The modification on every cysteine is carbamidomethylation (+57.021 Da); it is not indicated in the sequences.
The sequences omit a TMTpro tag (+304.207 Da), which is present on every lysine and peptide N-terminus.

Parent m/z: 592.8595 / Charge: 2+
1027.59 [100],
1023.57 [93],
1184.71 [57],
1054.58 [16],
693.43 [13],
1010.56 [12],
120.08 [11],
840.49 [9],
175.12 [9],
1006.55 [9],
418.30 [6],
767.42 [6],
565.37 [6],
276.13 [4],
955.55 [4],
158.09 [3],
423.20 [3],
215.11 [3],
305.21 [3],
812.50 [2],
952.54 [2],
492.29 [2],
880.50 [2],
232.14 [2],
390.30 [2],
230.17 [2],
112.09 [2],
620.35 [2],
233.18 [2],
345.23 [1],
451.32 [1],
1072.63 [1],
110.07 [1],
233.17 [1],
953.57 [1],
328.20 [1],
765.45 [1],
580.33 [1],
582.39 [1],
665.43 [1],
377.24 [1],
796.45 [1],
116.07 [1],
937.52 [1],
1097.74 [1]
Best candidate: LFQFIGR
Estimated probability: 99%
Intensity explained: 35%; Bond coverage: 6 of 6; Protein: Vacuolar protein sorting-associated protein 18 homolog (Vps18, F7F0E9); Protein positions: 228-234; Observed mass: 1183.704 Da; Order not fixed by the main ion series: none
Annotation: immonium R-17 (112.09); immonium F (120.08); y1-17 (158.09); y1 (175.12); y2-17 (215.11); y2 (232.14); cleaved tag (305.21); y3-17 (328.20); y3 (345.23); a1 (390.30); b1 (418.30); y4 (492.29); b2 (565.37); y5 (620.35); a3 (665.43); b3 (693.43); y6 (767.42); a4 (812.50); b4 (840.49); b5 (953.57); p (1184.71)

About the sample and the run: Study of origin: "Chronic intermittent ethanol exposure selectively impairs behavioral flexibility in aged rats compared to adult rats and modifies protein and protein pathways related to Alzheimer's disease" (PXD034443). The biological material was derived from Rattus norvegicus. Recorded for this sample: material: hippocampus; time: aged (70 weeks old at start); tmt mix: ethanol gavage and water gavage rats; fraction: 3. Digested with trypsin. The peptides were measured on Q Exactive HF.